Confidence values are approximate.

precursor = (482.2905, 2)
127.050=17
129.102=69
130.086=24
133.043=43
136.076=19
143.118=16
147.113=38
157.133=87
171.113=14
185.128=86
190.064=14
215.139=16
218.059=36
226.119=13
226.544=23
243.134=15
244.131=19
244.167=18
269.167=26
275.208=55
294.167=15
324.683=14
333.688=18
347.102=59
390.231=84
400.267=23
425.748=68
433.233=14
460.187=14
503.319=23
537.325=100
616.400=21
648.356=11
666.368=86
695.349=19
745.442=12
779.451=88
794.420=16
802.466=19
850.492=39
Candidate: LALEHRPK [very high, 99%]
Modified residues: none
Theoretical neutral mass: 962.5661 Da
Error: +0.3 ppm
Order not fixed by the main ion series: none
Peak assignments:
147.11: y1
244.17: y2
400.27: y3
537.33: y4
269.17: y4++
666.37: y5
333.69: y5++
779.45: y6
390.23: y6++
850.49: y7
425.75: y7++
185.13: b2
129.10: y1-H2O
130.09: y1-NH3
648.36: y5-H2O
324.68: y5-H2O++
157.13: a2
215.14: int LE-CO
243.13: int LE
294.17: int HR

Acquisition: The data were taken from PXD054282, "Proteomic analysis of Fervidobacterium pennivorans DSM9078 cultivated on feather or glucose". Derived from Fervidobacterium pennivorans DSM 9078. Sample details: strain: DSM 9078; genome: CP003260. enzyme=trypsin. MS instrument: Orbitrap Exploris 480.